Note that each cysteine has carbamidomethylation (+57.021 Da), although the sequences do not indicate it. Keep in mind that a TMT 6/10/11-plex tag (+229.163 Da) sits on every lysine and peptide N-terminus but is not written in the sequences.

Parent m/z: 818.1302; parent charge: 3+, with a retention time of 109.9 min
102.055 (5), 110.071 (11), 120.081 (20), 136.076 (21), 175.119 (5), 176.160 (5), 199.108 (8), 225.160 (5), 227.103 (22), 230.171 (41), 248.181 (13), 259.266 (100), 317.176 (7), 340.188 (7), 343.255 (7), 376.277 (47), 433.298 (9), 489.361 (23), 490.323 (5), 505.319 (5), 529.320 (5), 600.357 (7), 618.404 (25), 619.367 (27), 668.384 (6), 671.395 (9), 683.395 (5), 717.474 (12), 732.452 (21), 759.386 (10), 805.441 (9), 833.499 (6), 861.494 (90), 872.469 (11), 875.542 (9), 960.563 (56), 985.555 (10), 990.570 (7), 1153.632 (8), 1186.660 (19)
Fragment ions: 376.277 = y1, 489.361 = y2, 618.404 = y3, 717.474 = y4, 875.542 = y6, 990.570 = y7, 1153.632 = y8, 343.255 = b1, 490.323 = b2, 619.367 = b3, 732.452 = b4, 861.494 = b5, 960.563 = b6, 1186.660 = b8, 833.499 = a5, 199.108 = internal PE-CO, 227.103 = internal PE, 340.188 = internal PEI, 102.055 = imm E, 120.081 = imm F, 136.076 = imm Y, 230.171 = tag ion
Proposed sequence: LFEIEVPEIYDGTVELK
Confidence: 0.90
Other candidates: -
Mods: only the fixed ones; Elemental formula: C109[13C]8H184N20[15N]2O34; Backbone bonds with an ion: 14 of 16; Source protein: Transcription termination/antitermination protein NusA (nusA, P32727); Protein positions: 207-223; Measured neutral mass: 2451.369 Da

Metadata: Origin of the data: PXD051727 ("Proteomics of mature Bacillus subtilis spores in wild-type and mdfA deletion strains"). The sample was taken from Bacillus subtilis PY79. Conditions of this sample: strain: PY79; material: mature spores; extract: high pH reversed-phase peptide fraction; fraction: 5. Protein cleavage by trypsin. MS/MS acquired on Orbitrap Fusion.